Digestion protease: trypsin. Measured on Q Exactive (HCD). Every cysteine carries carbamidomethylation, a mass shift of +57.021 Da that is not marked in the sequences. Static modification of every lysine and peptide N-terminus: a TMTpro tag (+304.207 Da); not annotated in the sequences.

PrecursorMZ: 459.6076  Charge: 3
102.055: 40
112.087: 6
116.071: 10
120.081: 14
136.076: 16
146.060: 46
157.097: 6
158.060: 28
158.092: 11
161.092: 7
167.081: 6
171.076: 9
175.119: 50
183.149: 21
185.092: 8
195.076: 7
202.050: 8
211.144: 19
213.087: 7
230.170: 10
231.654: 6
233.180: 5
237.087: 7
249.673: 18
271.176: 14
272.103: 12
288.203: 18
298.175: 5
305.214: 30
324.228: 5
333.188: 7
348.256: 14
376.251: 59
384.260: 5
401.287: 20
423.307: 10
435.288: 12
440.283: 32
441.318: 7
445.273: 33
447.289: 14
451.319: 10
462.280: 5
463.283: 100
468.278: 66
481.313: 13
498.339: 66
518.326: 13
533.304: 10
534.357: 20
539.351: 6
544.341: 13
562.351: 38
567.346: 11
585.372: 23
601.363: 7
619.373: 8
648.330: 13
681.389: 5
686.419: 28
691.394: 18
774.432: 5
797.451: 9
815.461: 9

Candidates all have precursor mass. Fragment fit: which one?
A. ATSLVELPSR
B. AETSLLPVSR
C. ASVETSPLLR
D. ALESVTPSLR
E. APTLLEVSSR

Result: C, ASVETSPLLR. Matched b and y ions stand at 2 for A, 2 for B, 12 for C, 3 for D and 2 for E.

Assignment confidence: 0.99
Identified fragments: 102.06 = E immonium, 112.09 = R-NH3 immonium, 157.10 = internal SP-CO, 158.09 = y1-NH3, 167.08 = internal SP-H2O, 175.12 = y1, 183.15 = internal PL-CO, 185.09 = internal SP, 211.14 = internal PL, 249.67 = y4^2+, 271.18 = y2-NH3, 288.20 = y2, 298.18 = internal SPL, 305.21 = tag ion, 324.23 = internal PLL, 348.26 = a1, 376.25 = b1, 384.26 = y3-NH3, 401.29 = y3, 435.29 = a2, 445.27 = b2-H2O, 463.28 = b2, 481.31 = y4-NH3, 498.34 = y4, 534.36 = a3, 544.34 = b3-H2O, 562.35 = b3, 585.37 = y5, 686.42 = y6, 691.39 = b4, 774.43 = b5-H2O, 797.45 = y7-H2O, 815.46 = y7